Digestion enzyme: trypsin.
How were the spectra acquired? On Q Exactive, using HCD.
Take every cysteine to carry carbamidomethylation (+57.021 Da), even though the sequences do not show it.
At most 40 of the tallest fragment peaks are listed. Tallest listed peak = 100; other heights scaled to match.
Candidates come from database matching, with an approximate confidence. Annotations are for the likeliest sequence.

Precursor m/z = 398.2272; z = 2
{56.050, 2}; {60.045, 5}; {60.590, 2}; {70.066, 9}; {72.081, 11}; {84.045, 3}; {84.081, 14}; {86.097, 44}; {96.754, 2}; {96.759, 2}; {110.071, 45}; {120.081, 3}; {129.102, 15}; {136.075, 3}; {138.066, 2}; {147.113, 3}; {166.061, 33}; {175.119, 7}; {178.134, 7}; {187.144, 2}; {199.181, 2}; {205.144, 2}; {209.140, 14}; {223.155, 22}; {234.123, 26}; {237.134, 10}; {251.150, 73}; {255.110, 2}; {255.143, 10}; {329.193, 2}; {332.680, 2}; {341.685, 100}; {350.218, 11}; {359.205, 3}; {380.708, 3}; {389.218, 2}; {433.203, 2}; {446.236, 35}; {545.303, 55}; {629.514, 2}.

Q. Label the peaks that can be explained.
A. y1 = 175.119, y3 = 359.205, y4 = 446.236, y5 = 545.303, y6(2+) = 341.685, b2 = 251.150, b3 = 350.218, y2-NH3 = 255.143, y6-H2O(2+) = 332.680, a2 = 223.155, prec-H2O(2+) = 389.218, int HV-CO = 209.140, int HV = 237.134, immonium S = 60.045, immonium P = 70.066, immonium V = 72.081, immonium L/I = 86.097, immonium H = 110.071

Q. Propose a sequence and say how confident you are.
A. {"LHVSSPR": "near certain"}

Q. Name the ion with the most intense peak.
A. Peak m/z 341.685 -> y6(2+): the last 6 residues (HVSSPR), charge 2+.

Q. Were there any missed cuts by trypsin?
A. No missed cleavages.

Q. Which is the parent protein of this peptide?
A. Uncharacterized protein (TRIADDRAFT_36926, B3RKH6, Trichoplax adhaerens), residues 478 to 484.

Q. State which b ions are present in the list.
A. b2 and b3.